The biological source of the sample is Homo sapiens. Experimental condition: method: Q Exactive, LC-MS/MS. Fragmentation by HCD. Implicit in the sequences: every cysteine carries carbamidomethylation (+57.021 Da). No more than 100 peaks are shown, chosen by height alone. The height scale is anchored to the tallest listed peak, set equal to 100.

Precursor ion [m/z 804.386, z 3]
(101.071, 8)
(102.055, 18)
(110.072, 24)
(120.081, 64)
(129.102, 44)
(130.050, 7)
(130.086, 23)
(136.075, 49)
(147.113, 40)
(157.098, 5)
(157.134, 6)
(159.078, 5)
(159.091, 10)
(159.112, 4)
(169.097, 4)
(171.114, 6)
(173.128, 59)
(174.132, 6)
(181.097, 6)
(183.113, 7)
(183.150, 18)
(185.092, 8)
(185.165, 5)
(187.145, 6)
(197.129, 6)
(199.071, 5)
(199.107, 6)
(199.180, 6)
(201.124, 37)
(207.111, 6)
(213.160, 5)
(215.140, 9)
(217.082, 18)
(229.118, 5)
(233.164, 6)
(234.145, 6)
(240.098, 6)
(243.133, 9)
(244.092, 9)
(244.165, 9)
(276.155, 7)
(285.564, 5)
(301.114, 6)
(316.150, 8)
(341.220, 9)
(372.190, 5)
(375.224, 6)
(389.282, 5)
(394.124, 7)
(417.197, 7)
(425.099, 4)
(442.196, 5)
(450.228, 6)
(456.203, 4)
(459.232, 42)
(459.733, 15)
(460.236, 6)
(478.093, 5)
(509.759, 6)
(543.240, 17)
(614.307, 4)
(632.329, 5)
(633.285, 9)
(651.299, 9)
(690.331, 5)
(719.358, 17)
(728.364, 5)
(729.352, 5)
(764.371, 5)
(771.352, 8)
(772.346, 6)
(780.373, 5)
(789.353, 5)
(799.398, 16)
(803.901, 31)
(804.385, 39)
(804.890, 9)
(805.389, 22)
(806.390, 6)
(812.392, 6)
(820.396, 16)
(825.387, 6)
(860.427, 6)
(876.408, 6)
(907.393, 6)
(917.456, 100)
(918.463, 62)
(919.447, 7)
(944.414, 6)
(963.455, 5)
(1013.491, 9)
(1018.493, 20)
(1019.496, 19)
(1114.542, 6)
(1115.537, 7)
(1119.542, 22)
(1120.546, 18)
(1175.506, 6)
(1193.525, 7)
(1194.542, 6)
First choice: SLDTSFLEQGDVTTPTSEQVEK, 99%
Modified residues: none; Chemical formula: C102H163N25O42; Cleavages seen: 15 of 21; Organism: Homo sapiens; Order not shown by the fragments: S1-L2, S5-F6, E8-D11, E18-Q19
Ion assignments: y8 = 917.46, Imm-F = 120.08, y8 13C = 918.46, a2 = 173.13, y1-H2O = 129.10, y8 2+ = 459.23, y1 = 147.11, parent 3+ = 804.39, b2 = 201.12, y1-NH3 = 130.09, y10 = 1119.54, y9 = 1018.49, y9 13C = 1019.50, y10 13C = 1120.55, int DT = 217.08, Imm-E = 102.06, int PTSEQ = 543.24, y6 = 719.36, y7 = 820.40, y8 2+ 13C = 459.73, int LE = 243.13, b6 = 651.30, int LE-CO = 215.14, b6-H2O = 633.29, b3 = 316.15, Imm-Q = 101.07, b11 = 1193.53, b2-H2O = 183.11, b4 = 417.20, y2 = 276.16, y8 2+ 13C2 = 460.24, b11-H2O = 1175.51, y9 2+ = 509.76, int TP-H2O = 181.10, a2 13C = 174.13, int TP = 199.11, int TP-CO = 171.11, int QGD = 301.11, y3 = 375.22, y8-H2O 2+ = 450.23, int LD = 229.12, int DT-H2O = 199.07, b7 = 764.37, y5 = 632.33, y5-H2O = 614.31